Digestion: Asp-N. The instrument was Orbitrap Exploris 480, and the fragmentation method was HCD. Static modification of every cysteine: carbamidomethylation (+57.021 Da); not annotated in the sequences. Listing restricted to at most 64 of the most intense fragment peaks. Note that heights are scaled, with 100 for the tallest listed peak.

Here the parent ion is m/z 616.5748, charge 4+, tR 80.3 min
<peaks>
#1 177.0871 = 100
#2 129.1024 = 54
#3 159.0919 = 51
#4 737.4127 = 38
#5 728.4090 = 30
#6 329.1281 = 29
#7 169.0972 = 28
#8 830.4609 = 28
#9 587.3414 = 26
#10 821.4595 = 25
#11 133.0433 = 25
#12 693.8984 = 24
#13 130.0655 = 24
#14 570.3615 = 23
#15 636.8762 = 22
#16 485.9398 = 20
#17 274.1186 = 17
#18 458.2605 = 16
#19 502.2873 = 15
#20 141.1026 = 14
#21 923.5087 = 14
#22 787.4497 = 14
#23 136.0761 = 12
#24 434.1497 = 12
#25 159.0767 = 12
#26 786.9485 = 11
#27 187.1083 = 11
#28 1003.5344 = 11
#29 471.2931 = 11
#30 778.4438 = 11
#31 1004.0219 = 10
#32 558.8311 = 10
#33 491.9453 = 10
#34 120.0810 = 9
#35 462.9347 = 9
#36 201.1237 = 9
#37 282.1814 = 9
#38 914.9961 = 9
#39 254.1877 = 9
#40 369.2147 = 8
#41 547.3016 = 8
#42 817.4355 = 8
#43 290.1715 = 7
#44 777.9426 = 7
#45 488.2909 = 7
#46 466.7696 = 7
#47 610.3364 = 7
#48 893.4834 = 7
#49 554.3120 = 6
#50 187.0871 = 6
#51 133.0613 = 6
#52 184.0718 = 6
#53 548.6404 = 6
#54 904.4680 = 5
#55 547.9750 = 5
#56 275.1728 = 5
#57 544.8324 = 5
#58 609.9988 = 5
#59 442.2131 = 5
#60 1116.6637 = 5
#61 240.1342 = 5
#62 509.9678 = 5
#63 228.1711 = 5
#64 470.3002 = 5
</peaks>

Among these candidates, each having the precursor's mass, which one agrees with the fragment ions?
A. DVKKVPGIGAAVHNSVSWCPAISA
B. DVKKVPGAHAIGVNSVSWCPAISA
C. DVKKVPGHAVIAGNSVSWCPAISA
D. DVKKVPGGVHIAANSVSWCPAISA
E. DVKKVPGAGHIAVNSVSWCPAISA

Option B. Number of matched b and y ions: 14 for A, 18 for B, 15 for C, 14 for D and 15 for E.

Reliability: almost certain, 99%
Identified fragments: 133.04: imm(C(cam)) | 141.10: internal PA-CO | 159.08: y2-H2O | 159.09: imm(W) | 169.10: internal PA | 177.09: y2 | 187.11: a2 | 201.12: internal IS | 228.17: internal VK | 274.12: internal SW | 282.18: internal PAI | 290.17: y3 | 329.13: internal CPA | 369.21: internal PAIS | 434.15: internal SWC | 442.21: internal CPAI | 458.26: y5 | 462.93: b14+++ | 466.77: b9++ | 471.29: b4 | 491.95: b15+++ | 502.29: b10++ | 547.30: internal PGAHAI | 558.83: b11++ | 570.36: b5 | 587.34: b12++ | 636.88: b13++ | 693.90: b14++ | 728.41: b15-H2O++ | 737.41: b15++ | 777.94: b16-H2O++ | 778.44: b8-NH3 | 786.95: b16++ | 787.45: b16++ 13C | 821.46: b17-H2O++ | 830.46: b17++ | 915.00: b18-NH3++ | 923.51: b18++ | 1116.66: b11